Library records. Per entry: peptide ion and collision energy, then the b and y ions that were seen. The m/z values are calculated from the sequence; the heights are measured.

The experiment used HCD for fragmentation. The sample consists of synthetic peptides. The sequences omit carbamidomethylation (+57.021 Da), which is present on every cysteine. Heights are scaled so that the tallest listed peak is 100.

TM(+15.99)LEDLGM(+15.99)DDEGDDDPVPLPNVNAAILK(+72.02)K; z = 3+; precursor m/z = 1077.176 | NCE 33
147.113  27 y1
249.090  28 b2
347.229  37 y2
362.174  15 b3
460.313  33 y3
491.217  12 b4
570.343  79 y10++
573.397  24 y4
606.244  20 b5
644.434  26 y5
715.471  14 y6
719.328  12 b6
829.514  33 y7
928.583  25 y8
1139.678  97 y10
1349.815  100 y12

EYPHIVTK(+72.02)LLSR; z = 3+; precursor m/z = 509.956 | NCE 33
175.119  100 y1
262.151  35 y2
375.235  85 y3
488.319  98 y4
688.435  21 y5
789.483  13 y6
840.425  17 b7
888.551  15 y7
1001.635  19 y8

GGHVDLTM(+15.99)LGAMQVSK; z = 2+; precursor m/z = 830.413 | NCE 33
147.113  13 y1
234.145  26 y2
252.109  100 b3
333.213  12 y3
351.178  24 b4
461.272  11 y4
466.204  35 b5
499.242  10 b10++
534.761  7 b11++
579.289  17 b6
592.312  14 y5
663.349  7 y6
680.336  11 b7
720.371  20 y7
773.392  5 y14++
827.372  7 b8
833.455  12 y8
940.456  5 b9
980.490  7 y9
997.477  7 b10
1068.514  16 b11
1081.538  9 y10
1194.622  4 y11
1199.555  7 b12
1309.649  20 y12
1327.613  6 b13
1408.717  5 y13

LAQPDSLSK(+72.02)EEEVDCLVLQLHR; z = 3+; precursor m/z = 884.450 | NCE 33
175.119  71 y1
185.128  38 b2
312.178  38 y2
313.187  31 b3
425.262  37 y3
553.320  58 y4
666.405  100 y5
765.473  56 y6
878.557  31 y7
1050.014  24 b18++

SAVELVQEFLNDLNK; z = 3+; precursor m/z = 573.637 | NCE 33
131.081  50 y2++
147.113  15 y1
159.076  44 b2
258.145  40 b3
261.156  55 y2
358.701  3 y6++
374.240  30 y3
387.187  49 b4
432.235  4 y7++
489.267  35 y4
500.271  71 b5
599.340  21 b6
603.310  100 y5
610.320  2 y10++
716.394  89 y6
727.398  7 b7
856.441  14 b8
863.462  62 y7
992.505  46 y8
1120.563  15 y9
1219.632  6 y10

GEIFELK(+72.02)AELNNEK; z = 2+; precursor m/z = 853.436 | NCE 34
147.113  28 y1
187.071  35 b2
276.155  8 y2
300.155  46 b3
390.198  29 y3
447.224  5 b4
504.241  33 y4
509.264  3 y8++
576.266  11 b5
617.325  33 y5
658.840  5 b11++
746.368  32 y6
817.405  90 y7
889.467  10 b7
1017.521  100 y8
1130.605  42 y9
1259.648  31 y10
1316.673  9 b11
1406.716  20 y11

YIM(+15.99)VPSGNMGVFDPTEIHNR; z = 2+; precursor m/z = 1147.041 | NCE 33
175.119  8 y1
277.155  13 b2
289.162  9 y2
424.190  62 b3
426.221  9 y3
539.305  13 y4
866.448  100 y7
885.915  17 y16++
1128.543  21 y9
1284.633  16 y11
1415.674  10 y12
1770.823  40 y16

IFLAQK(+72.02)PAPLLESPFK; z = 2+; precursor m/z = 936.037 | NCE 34
147.113  14 y1
261.160  89 b2
294.181  9 y2
374.244  33 b3
391.234  19 y3
445.281  11 b4
478.266  30 y4
607.309  12 y5
720.393  11 y6
930.529  34 y8
1001.567  8 y9
1098.619  100 y10
1298.735  11 y11
1426.794  5 y12

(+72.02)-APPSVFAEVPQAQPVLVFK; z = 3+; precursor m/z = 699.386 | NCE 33
144.066  8 b1
147.113  27 y1
197.128  30 y3++
241.118  21 b2
294.181  50 y2
351.731  9 y6++
393.250  19 y3
506.334  15 y4
524.271  13 b5
563.835  66 y10++
702.455  100 y6
742.377  9 b7
830.513  18 y7
901.551  48 y8
1029.609  12 y9
1126.662  91 y10